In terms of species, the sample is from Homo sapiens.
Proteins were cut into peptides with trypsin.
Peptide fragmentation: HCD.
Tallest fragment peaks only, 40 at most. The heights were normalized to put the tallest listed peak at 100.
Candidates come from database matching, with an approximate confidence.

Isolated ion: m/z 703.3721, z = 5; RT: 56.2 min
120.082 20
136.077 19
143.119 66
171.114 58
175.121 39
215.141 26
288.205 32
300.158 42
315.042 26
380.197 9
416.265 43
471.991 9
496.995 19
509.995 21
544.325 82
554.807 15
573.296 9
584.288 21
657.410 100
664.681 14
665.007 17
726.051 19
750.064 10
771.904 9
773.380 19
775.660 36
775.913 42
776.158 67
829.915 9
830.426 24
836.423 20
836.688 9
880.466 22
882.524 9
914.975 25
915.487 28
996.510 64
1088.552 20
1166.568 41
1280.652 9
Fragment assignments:
- 175.121: y(1)
- 1166.568: y(10)
- 773.380: y(13)^2
- 829.915: y(14)^2
- 914.975: y(16)^2
- 996.510: y(17)^2
- 664.681: y(17)^3
- 726.051: y(19)^3
- 171.114: b(2)
- 300.158: b(3)
- 143.119: a(2)
- 380.197: internal LEH
- 136.077: immonium Y
Peptide call: AVELPEKQEQ[Deamidated]LAAIYAVLEHLPEANHNSLER - uncertain / AVELPEKQ[Deamidated]EQLAAIYAVLEHLPEANHNSLER - uncertain
Organism: Homo sapiens